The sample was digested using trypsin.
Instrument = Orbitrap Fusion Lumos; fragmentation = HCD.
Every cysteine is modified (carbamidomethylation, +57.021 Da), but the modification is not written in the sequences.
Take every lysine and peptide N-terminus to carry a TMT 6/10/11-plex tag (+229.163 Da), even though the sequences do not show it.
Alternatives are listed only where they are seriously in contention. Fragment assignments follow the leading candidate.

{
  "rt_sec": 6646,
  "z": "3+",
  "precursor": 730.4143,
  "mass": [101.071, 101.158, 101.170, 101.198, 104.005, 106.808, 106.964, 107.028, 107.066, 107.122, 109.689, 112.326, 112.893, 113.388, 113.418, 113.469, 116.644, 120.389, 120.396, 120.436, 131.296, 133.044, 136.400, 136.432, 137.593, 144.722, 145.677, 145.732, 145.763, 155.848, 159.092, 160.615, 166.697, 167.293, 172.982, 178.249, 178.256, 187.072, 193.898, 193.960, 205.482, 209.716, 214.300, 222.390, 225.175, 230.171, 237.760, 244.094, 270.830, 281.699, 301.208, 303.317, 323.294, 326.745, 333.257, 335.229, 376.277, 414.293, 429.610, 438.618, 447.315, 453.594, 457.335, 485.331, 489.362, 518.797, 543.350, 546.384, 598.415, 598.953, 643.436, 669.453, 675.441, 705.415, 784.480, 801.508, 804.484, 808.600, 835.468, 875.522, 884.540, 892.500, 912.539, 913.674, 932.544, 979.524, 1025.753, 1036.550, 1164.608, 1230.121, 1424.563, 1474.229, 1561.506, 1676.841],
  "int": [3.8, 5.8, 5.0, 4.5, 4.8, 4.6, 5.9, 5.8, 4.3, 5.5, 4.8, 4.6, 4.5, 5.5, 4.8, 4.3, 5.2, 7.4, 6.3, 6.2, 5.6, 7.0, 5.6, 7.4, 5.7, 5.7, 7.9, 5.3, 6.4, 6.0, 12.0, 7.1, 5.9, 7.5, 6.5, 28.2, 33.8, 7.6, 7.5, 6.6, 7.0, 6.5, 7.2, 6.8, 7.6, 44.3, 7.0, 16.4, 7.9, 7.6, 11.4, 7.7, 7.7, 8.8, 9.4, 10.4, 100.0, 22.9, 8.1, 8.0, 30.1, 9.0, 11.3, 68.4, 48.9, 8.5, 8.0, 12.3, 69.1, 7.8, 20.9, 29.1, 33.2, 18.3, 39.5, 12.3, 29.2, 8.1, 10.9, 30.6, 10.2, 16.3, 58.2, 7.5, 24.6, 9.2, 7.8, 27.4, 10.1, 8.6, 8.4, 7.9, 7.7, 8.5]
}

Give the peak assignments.
376.277 y1
489.362 y2
675.441 y3
835.468 y4
892.500 y5
979.524 y6
1036.550 y7
1164.608 y8
301.208 b1
414.293 b2
485.331 b3
598.415 b4
669.453 b5
784.480 b6
912.539 b7
457.335 a3
884.540 a7
187.072 int(AD)
244.094 int(DQ)
101.071 immonium Q
133.044 immonium C(cam)
159.092 immonium W
230.171 intact tag

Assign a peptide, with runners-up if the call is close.
  ALALADQLQGSGCWLK, 99%

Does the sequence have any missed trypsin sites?
No.

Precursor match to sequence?
That is an error of +6.0 ppm, since the calculated m/z is 730.4099.